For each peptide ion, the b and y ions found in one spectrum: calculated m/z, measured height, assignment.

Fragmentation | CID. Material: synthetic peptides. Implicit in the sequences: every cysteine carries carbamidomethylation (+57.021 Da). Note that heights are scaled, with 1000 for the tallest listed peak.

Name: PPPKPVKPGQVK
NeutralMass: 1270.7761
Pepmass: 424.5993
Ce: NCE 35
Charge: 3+
m_z: [147.113,195.113,210.634,246.181,259.160,264.661,308.694,328.708,372.742,374.240,378.242,431.261,449.779,490.816,513.808,517.313,528.314,539.343,563.343,587.869,616.382,656.409,744.477,755.477,852.530]
intensity: [46,46,31,15,31,246,62,77,277,31,46,31,15,77,31,31,1000,138,338,231,215,31,46,31,31]
annotation: ["y1","b2","b4^2","y2","b5^2","y5^2","b6^2","y6^2","b7^2","y3","y7^2","y4","b9^2","y9^2","b10^2","b5","y5","y10^2","b11^2","y11^2","b6","y6","b7","y7","y8"]

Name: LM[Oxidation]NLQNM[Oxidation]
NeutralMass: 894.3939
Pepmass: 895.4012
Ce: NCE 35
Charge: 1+
m_z: [261.127,280.096,375.170,408.155,488.254,521.239,616.312,635.282,730.355,782.317]
intensity: [130,30,320,510,350,170,890,310,1000,40]
annotation: ["b2","y2","b3","y3","b4","y4","b5","y5","b6","y6"]

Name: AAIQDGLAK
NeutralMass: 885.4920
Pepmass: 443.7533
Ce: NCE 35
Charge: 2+
m_z: [143.081,147.113,218.150,256.166,372.716,384.224,388.255,408.235,499.251,503.282,631.341,669.357,740.394,744.425,815.462]
intensity: [40,20,40,100,1000,40,50,80,30,200,530,40,40,340,20]
annotation: ["b2","y1","y2","b3","y7^2","b4","y4","y8^2","b5","y5","y6","b7","b8","y7","y8"]

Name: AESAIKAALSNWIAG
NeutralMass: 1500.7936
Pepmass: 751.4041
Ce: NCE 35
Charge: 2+
m_z: [260.160,359.156,446.240,471.766,472.240,528.788,560.283,572.330,600.335,607.848,621.828,647.315,651.364,671.372,678.370,713.888,715.886,742.409,760.399,831.436,855.493,902.473,942.525,1030.568,1056.568,1143.652,1242.648,1355.732]
intensity: [30,20,40,30,110,20,60,180,70,260,990,280,30,100,1000,730,30,200,40,40,770,60,170,80,150,20,300,20]
annotation: ["y3","b4","y4","b10^2","b5","b11^2","y5","y11^2","b6","y12^2","b12^2","y6","y13^2","b7","b13^2","b14^2","y14^2","b8","y7","y8","b9","y9","b10","y10","b11","y11","b12","b13"]

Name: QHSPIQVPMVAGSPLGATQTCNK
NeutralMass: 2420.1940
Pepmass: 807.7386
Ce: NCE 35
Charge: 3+
m_z: [261.156,282.150,346.180,353.157,376.174,395.714,411.692,421.186,440.203,444.240,450.210,496.745,509.761,522.234,545.271,559.295,563.294,588.788,594.813,617.298,623.324,650.293,652.817,666.840,691.352,702.351,715.366,751.340,767.871,771.909,790.421,800.419,816.398,822.377,835.938,865.932,879.399,886.462,887.473,929.961,950.491,986.503,992.483,1001.015,1018.514,1035.030,1078.546,1081.030,1089.536,1117.582,1138.052,1147.075,1176.568,1188.619,1233.589,1245.641,1304.626,1332.673,1403.695]
intensity: [31,31,16,31,31,31,62,94,31,62,16,62,141,234,719,234,78,156,281,234,125,203,141,734,94,141,266,375,109,500,828,109,156,172,250,78,469,172,78,62,203,78,219,219,156,78,94,250,1000,94,156,94,94,62,188,78,125,94,31]
annotation: ["y2","b5^2","b6^2","b3","y6^2","b7^2","y7^2","y3","y8^2","b8^2","b4","y9^2","b9^2","y4","y10^2","b10^2","b5","y11^2","b11^2","y12^2","b12^2","y5","y13^2","b13^2","b6","y14^2","b14^2","y6","y15^2","b15^2","b7","b16^2","y16^2","y7","b17^2","y17^2","y8","b18^2","b8","y18^2","b19^2","y19^2","y9","b20^2","b9","y20^2","y21^2","b21^2","y10","b10","b22^2","y22^2","y11","b11","y12","b12","y13","b13","y14"]